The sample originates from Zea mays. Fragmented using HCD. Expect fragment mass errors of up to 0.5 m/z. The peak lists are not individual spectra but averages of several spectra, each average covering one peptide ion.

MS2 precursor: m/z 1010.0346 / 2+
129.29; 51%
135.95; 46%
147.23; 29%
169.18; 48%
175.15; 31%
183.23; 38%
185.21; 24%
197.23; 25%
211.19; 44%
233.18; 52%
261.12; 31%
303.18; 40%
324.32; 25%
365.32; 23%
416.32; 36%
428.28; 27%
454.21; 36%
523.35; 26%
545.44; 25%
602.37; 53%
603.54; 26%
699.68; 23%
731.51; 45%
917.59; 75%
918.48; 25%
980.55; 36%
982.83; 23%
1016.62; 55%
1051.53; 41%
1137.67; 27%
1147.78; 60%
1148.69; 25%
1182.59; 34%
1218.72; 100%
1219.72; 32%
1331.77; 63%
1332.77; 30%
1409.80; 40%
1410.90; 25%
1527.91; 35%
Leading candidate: FLSSGPVLAMVWEGEGVIK (99%)
Modifications: none
Calculated mass: 2018.0547 Da
Cleavages seen: 12 of 18
Annotation:
129.29; 51% [unknown]
135.95; 46% [unknown]
147.23; 29% [y1]
169.18; 48% [unknown]
175.15; 31% [unknown]
183.23; 38% [unknown]
185.21; 24% [unknown]
197.23; 25% [unknown]
211.19; 44% [unknown]
233.18; 52% [a2]
261.12; 31% [b2]
303.18; 40% [unknown]
324.32; 25% [unknown]
365.32; 23% [unknown]
416.32; 36% [y4]
428.28; 27% [unknown]
454.21; 36% [unknown]
523.35; 26% [unknown]
545.44; 25% [y5]
602.37; 53% [y6]
603.54; 26% [y6 isotope]
699.68; 23% [unknown]
731.51; 45% [y7]
917.59; 75% [y8]
918.48; 25% [y8 isotope]
980.55; 36% [unknown]
982.83; 23% [unknown]
1016.62; 55% [y9]
1051.53; 41% [unknown]
1137.67; 27% [unknown]
1147.78; 60% [y10]
1148.69; 25% [y10 isotope]
1182.59; 34% [unknown]
1218.72; 100% [y11]
1219.72; 32% [y11 isotope]
1331.77; 63% [y12]
1332.77; 30% [y12 isotope]
1409.80; 40% [unknown]
1410.90; 25% [unknown]
1527.91; 35% [y14]